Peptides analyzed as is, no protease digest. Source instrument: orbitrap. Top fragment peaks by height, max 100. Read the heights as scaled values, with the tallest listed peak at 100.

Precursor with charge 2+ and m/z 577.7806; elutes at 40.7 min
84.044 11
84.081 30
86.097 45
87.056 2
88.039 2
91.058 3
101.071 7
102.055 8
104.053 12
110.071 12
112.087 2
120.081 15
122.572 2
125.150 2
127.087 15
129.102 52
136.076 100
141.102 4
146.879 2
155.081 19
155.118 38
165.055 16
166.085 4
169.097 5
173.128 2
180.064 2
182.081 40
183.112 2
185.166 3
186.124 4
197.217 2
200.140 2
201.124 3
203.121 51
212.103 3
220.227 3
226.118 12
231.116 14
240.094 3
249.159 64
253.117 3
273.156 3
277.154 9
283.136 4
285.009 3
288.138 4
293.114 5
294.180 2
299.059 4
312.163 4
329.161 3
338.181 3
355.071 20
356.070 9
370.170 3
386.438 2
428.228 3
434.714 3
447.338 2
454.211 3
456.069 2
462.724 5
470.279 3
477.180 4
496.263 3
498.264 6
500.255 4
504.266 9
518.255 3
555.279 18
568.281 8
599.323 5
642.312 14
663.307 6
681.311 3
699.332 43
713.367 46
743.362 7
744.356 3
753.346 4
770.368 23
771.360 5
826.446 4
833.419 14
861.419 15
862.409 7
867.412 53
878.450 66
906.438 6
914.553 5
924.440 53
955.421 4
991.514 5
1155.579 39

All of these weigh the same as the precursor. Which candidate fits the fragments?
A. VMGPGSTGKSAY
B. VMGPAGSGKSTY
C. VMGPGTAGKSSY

B; VMGPAGSGKSTY. For the b and y ions, the match counts are 8 for A, 11 for B and 7 for C.

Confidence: secure
Peaks accounted for: y1+ = 182.081 | y4+ = 498.264 | y5+ = 555.279 | y6+ = 642.312 | y7+ = 699.332 | y8+ = 770.368 | y9+ = 867.412 | y10+ = 924.440 | y10++ = 462.724 | b2+ = 231.116 | b3+ = 288.138 | y7-H2O+ = 681.311 | y8-NH3+ = 753.346 | y10-H2O+ = 906.438 | y10-NH3++ = 454.211 | a2+ = 203.121 | internal-GPA = 226.118 | internal-SGK = 273.156 | internal-PAGSG = 370.170 | Imm-K-NH3 = 84.081 | Imm-M = 104.053 | Imm-Y = 136.076